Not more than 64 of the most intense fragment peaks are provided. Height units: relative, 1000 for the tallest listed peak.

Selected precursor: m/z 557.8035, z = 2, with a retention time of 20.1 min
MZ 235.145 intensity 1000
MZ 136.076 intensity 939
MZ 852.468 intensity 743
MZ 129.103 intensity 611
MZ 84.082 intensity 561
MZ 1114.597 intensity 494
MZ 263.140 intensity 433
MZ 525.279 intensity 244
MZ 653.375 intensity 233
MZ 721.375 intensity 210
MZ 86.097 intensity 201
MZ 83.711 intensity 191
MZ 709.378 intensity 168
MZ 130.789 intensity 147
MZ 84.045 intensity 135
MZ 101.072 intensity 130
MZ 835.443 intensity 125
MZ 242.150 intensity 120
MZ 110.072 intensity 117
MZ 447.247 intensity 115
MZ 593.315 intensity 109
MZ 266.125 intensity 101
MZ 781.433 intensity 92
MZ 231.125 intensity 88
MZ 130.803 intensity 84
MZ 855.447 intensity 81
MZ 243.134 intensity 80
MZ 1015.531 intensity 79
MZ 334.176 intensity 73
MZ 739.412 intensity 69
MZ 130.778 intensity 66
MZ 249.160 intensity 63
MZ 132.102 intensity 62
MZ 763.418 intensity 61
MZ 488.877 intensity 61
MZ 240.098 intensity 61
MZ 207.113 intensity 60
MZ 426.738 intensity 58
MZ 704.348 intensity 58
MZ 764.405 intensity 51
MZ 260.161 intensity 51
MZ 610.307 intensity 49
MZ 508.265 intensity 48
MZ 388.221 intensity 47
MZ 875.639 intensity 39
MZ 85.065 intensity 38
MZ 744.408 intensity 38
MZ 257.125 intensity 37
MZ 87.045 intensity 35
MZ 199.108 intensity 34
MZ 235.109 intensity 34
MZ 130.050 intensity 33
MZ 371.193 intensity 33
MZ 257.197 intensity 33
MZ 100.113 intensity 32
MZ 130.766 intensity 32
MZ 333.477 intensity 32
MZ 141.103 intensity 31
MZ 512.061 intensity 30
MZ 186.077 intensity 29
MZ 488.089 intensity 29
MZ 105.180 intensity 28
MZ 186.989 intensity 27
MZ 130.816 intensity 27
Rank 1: VYAQKHQQL (confidence 99%)
Formula: C50H79N15O14
Calculated monoisotopic mass: 1113.5931 Da
Residues whose order the peaks leave open: none
Fragment matches: y1 132.102; y2 260.161; y3 388.221; y4 525.279; y5 653.375; y6 781.433; y7 852.468; y7²⁺ 426.738; y8 1015.531; y8²⁺ 508.265; b2 263.140; b3 334.176; b7 855.447; y2-H2O 242.150; y2-NH3 243.134; y3-NH3 371.193; y6-NH3 764.405; y7-NH3 835.443; b6-H2O 709.378; a2 235.145; parent 1114.597; internal YA-CO 207.113; internal YA 235.109; internal QQ 257.125; internal HQ 266.125; immonium Q-NH3 84.045; immonium K-NH3 84.082; immonium L/I 86.097; immonium Q 101.072; immonium H 110.072; immonium Y 136.076

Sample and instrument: The specimen is from Homo sapiens. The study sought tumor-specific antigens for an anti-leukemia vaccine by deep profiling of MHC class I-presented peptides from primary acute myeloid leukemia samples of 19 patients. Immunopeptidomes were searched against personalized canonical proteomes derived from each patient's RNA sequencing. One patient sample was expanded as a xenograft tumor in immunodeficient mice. Recorded for this sample: material: leukemic blasts; clinical group: acute myeloid leukemia; extract: MHC class I peptides. Take into account that no protease digestion was applied to these peptides. Data were collected on Q Exactive HF.